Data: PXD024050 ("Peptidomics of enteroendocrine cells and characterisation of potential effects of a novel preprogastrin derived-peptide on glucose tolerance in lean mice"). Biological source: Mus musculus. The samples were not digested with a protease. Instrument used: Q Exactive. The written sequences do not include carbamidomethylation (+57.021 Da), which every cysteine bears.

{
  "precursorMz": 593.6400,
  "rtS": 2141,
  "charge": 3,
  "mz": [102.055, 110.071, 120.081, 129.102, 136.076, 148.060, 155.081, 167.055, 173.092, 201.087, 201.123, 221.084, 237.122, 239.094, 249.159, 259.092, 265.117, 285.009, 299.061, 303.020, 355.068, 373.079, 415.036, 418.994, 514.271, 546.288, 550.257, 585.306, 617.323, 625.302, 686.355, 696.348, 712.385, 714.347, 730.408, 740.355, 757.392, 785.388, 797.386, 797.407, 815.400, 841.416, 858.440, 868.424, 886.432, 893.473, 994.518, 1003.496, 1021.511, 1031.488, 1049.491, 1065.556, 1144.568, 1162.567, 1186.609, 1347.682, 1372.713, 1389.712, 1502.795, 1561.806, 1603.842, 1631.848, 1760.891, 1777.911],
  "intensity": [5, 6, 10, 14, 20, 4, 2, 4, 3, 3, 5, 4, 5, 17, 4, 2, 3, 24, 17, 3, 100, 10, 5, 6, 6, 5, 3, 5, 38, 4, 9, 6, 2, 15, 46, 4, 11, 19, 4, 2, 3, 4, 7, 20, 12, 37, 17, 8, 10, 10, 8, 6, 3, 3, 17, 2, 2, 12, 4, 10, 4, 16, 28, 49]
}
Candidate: NRKDAEATYLARIEE
Estimated probability: 99%
Mods: none
Chemical formula: C75H123N23O27
Precursor error: +1.3 ppm
Cleavages seen: 11 of 14
Protein match: Keratin, type I cytoskeletal 19 (Krt19, P19001)
Position in protein: 266-280
Measured neutral mass: 1777.898 Da
Order taken from the database: N1-D4
Annotated peaks:
102.055	immonium E
136.076	immonium Y
148.060	y1
155.081	internal AT-H2O
173.092	internal AT
201.087	internal AE
237.122	internal TY-CO
259.092	y2-H2O
265.117	internal TY
514.271	b4
546.288	y4
585.306	b5
617.323	y5
686.355	b12-H2O++
696.348	b6-H2O
714.347	b6
730.408	y6
757.392	a7
785.388	b7
858.440	a8
868.424	b8-H2O
886.432	b8
893.473	y7
994.518	y8
1031.488	b9-H2O
1049.491	b9
1065.556	y9
1144.568	b10-H2O
1162.567	b10
1372.713	b12-NH3
1389.712	b12
1502.795	b13
1603.842	a14
1631.848	b14